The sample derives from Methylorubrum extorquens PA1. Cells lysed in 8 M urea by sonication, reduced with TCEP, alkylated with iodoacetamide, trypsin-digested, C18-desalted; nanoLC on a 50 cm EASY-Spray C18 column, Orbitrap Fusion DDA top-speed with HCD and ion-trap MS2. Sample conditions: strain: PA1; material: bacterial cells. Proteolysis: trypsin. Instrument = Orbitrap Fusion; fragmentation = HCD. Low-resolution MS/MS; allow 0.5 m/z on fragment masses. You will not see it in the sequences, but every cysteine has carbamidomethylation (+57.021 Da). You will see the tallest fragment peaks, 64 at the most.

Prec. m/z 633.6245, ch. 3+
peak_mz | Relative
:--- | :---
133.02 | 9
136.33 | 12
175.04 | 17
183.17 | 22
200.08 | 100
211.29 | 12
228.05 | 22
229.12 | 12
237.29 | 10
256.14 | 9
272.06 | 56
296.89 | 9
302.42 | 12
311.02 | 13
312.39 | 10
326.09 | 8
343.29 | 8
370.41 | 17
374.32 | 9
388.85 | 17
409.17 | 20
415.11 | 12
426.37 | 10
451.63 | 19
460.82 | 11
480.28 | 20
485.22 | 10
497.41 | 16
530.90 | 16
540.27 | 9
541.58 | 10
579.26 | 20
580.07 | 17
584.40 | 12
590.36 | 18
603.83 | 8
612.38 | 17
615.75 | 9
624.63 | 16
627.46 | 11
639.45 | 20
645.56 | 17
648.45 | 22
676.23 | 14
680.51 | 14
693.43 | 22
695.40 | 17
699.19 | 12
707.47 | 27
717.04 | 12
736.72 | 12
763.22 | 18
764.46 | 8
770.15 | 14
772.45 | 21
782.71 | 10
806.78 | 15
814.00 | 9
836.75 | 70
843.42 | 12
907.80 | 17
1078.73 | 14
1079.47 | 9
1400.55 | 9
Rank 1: NIDCTGCGNTLNVAHPR
Probability correct: 0.99
Next best: n/a
Chemical formula: C75H123N27O27S2 | Calculated monoisotopic mass: 1897.8523 Da | Error: -0.3 ppm | Explained intensity: 41% | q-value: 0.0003 | Protein's organism: Methylorubrum extorquens | Observed mass: 1897.852 Da | Order taken from the database: N1-I2, D3-T5, G6-C7, G8-L11
Labelled peaks: 175.04 y1, 200.08 a2, 228.05 b2, 272.06 y2, 326.09 b3-NH3, 409.17 y3, 480.28 y4, 530.90 y10-H2O++, 540.27 y10++, 579.26 y5, 603.83 b11++, 639.45 y12-H2O++, 648.45 y12++, 693.43 y6, 736.72 b14-H2O++, 836.75 y15++